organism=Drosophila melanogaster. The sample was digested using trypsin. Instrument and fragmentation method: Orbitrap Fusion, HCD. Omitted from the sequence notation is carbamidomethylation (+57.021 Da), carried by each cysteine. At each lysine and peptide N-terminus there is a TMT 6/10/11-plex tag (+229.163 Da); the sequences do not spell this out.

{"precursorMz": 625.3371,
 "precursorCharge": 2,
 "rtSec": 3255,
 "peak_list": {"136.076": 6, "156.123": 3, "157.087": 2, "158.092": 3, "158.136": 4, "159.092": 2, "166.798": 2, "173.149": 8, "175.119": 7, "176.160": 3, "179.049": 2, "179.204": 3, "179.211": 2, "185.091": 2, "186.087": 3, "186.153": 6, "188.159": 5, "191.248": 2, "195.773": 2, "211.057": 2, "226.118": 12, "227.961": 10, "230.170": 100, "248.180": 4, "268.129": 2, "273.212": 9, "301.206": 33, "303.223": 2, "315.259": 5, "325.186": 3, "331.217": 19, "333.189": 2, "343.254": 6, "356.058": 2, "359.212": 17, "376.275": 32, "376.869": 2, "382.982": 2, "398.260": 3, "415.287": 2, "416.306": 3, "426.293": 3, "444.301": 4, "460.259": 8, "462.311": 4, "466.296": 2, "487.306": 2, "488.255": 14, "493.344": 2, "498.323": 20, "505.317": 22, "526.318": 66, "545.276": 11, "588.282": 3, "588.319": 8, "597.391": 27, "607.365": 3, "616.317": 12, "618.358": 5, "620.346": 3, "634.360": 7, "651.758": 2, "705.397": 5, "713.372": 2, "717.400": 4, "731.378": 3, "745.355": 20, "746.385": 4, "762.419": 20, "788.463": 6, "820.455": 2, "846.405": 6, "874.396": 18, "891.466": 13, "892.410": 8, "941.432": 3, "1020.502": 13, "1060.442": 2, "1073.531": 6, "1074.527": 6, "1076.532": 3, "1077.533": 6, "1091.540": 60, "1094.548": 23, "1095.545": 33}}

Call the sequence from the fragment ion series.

The precursor ion at m/z 625.3371 carries charge 2+, so its neutral mass is 1248.660 Da.

y-ion series, C-terminus onward, starting at 19.018 (water plus a proton):
y1 376.275: +357.257 = K(+229.16)
y2 505.317: +129.042 = E
y3 634.360: +129.043 = E
y4 705.397: +71.037 = A
y5 762.419: +57.022 = G
y6 891.466: +129.047 = E
Last y -> MH+ (whole peptide): 358.20 = E with the terminal +229.16

From the N-terminus, the b series, with one proton (1.007) as its origin:
b1 359.212: +358.205 = E with the terminal +229.16
b2 488.255: +129.043 = E
b3 545.276: +57.021 = G
b4 616.317: +71.041 = A
b5 745.355: +129.038 = E
b6 874.396: +129.041 = E
From: last b ion; to: whole peptide (MH+ - H2O); difference: 357.26 = K(+229.16)

The spectrum matches EEGAEEK, whose calculated mass is 1248.660 Da.

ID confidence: 0.99
Assigned peaks:
intact tag: 230.17
y1: 376.28
y2: 505.32
b5: 745.36
y5: 762.42
a1: 331.22
b6: 874.40
b1: 359.21
b2: 488.26
y6: 891.47
b4: 616.32
b3: 545.28
a4: 588.32
a2: 460.26
y3: 634.36
a6: 846.41
y4: 705.40
y2-H2O: 487.31